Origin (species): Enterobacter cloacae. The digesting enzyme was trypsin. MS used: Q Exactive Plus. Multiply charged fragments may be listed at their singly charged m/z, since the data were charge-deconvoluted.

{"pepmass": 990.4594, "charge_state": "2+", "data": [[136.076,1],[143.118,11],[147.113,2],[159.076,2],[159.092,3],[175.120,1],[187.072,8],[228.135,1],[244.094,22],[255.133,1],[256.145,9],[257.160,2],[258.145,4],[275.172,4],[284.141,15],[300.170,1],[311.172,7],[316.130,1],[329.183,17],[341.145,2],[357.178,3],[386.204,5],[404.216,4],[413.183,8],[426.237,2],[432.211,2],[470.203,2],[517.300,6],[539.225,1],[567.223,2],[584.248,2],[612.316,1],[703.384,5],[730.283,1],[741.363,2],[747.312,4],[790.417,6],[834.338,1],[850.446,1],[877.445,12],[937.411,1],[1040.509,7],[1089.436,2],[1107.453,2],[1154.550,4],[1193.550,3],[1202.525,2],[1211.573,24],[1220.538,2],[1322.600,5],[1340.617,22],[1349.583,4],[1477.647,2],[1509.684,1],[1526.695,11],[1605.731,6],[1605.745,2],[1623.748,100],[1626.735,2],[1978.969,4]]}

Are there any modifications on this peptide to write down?
Modifications to report: none.

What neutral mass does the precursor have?
It comes to 1978.904 Da, via (m/z − 1.00728) × 2.

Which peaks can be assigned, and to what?
136.076 = immonium Y; 147.113 = y1; 159.076 = a2; 159.092 = immonium W; 187.072 = b2; 244.094 = b3; 256.145 = int(PW-28); 257.160 = y2-18; 258.145 = y2-17; 275.172 = y2; 284.141 = int(PW); 300.170 = int(WL); 316.130 = int(WE); 329.183 = a4; 357.178 = b4; 386.204 = y3-18; 404.216 = y3; 413.183 = int(PWE); 470.203 = int(PWEG); 517.300 = y4; 584.248 = int(PWEGN); 703.384 = y5; 747.312 = int(PWEGNY); 790.417 = y6; 877.445 = y7; 1040.509 = y8; 1154.550 = y9; 1211.573 = y10; 1322.600 = y11-18; 1340.617 = y11; 1526.695 = y12; 1605.731 = y13-18; 1623.748 = y13

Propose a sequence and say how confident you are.
1) GEGIPWEGNYSSWLEQK [firm, 99%]